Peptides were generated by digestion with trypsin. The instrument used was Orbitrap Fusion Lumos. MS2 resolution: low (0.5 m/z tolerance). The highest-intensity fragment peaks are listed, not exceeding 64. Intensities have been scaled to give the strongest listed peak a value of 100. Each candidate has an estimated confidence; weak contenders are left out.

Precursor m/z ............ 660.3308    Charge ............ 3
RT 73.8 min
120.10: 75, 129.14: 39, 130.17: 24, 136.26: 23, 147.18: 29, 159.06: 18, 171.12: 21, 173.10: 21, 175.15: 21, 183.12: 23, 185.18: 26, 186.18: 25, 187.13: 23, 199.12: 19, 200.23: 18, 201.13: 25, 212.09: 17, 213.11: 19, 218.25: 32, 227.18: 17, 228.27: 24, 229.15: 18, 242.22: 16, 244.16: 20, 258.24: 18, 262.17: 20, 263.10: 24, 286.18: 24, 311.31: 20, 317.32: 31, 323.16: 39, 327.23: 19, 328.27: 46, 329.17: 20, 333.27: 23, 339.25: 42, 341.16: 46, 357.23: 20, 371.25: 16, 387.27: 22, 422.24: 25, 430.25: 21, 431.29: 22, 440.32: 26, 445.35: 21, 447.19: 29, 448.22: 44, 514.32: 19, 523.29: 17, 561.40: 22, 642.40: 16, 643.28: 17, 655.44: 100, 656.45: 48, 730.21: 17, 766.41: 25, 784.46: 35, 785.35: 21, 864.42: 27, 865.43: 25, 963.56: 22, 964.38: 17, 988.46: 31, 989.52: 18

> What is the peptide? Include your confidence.
EGATVTGLDM(+15.99)GFEPLQVAK [99%]

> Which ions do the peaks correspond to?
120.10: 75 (F immonium), 129.14: 39 (y1-H2O), 130.17: 24 (?), 136.26: 23 (?), 147.18: 29 (y1), 159.06: 18 (a2 or y3++), 171.12: 21 (?), 173.10: 21 (?), 175.15: 21 (?), 183.12: 23 (?), 185.18: 26 (?), 186.18: 25 (?), 187.13: 23 (?), 199.12: 19 (?), 200.23: 18 (?), 201.13: 25 (y2-NH3), 212.09: 17 (?), 213.11: 19 (?), 218.25: 32 (y2), 227.18: 17 (?), 228.27: 24 (?), 229.15: 18 (?), 242.22: 16 (?), 244.16: 20 (?), 258.24: 18 (b3), 262.17: 20 (?), 263.10: 24 (?), 286.18: 24 (?), 311.31: 20 (?), 317.32: 31 (y3), 323.16: 39 (?), 327.23: 19 (?), 328.27: 46 (y6++), 329.17: 20 (?), 333.27: 23 (?), 339.25: 42 (?), 341.16: 46 (b4-H2O), 357.23: 20 (?), 371.25: 16 (?), 387.27: 22 (?), 422.24: 25 (?), 430.25: 21 (a5), 431.29: 22 (?), 440.32: 26 (?), 445.35: 21 (y4), 447.19: 29 (?), 448.22: 44 (?), 514.32: 19 (?), 523.29: 17 (?), 561.40: 22 (?), 642.40: 16 (?), 643.28: 17 (?), 655.44: 100 (y6), 656.45: 48 (y6 iso1), 730.21: 17 (?), 766.41: 25 (?), 784.46: 35 (y7), 785.35: 21 (y7 iso1), 864.42: 27 (?), 865.43: 25 (?), 963.56: 22 (?), 964.38: 17 (?), 988.46: 31 (y9), 989.52: 18 (y9 iso1)